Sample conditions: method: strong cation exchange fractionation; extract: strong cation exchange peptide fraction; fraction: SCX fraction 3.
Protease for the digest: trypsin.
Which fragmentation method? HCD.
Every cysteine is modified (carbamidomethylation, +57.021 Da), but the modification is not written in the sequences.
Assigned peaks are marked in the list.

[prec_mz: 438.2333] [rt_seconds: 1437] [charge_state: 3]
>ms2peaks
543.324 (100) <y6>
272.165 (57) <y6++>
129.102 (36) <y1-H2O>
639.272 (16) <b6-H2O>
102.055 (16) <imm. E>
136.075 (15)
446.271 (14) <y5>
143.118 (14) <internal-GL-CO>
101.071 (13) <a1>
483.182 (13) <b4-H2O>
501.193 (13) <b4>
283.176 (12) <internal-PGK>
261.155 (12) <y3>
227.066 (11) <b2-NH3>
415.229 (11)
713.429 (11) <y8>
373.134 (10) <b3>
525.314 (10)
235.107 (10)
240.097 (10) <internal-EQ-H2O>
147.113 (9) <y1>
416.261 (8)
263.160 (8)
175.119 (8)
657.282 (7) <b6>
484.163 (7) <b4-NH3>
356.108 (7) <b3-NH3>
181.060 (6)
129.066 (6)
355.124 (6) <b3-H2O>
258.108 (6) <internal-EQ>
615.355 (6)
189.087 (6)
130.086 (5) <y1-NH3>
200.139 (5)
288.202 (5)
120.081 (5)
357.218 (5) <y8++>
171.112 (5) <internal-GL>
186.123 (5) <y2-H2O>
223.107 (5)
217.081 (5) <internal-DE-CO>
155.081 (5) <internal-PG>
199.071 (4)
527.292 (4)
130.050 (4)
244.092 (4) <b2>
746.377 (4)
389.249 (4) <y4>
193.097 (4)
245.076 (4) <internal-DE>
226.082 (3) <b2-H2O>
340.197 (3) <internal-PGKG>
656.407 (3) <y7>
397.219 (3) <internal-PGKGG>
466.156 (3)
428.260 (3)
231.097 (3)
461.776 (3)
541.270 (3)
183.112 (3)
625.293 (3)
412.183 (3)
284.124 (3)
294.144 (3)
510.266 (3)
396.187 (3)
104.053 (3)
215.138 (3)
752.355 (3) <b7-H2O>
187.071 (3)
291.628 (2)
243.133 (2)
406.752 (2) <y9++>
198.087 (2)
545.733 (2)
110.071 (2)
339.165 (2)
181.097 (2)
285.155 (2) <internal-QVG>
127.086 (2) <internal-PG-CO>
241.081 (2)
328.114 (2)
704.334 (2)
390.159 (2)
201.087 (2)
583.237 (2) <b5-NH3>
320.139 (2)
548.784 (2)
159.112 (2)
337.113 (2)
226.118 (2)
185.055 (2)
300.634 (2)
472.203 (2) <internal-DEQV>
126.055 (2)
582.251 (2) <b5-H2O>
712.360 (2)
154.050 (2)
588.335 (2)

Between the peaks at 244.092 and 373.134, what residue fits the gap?
The peaks are 129.042 apart, matching glutamate (E) with residue mass 129.043.

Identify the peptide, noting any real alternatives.
QDEQVGLPGKGGK - confident

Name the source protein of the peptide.
DNA topoisomerase 2-alpha (TOP2A, P11388), residues 1187 to 1199.

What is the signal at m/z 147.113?
The peak at m/z 147.113 is assigned to y1, which represents the last residue (K), charge 1+.

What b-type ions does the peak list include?
b2, b3, b4 and b6.

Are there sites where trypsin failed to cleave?
Missed cleavage count: 1; located after K10.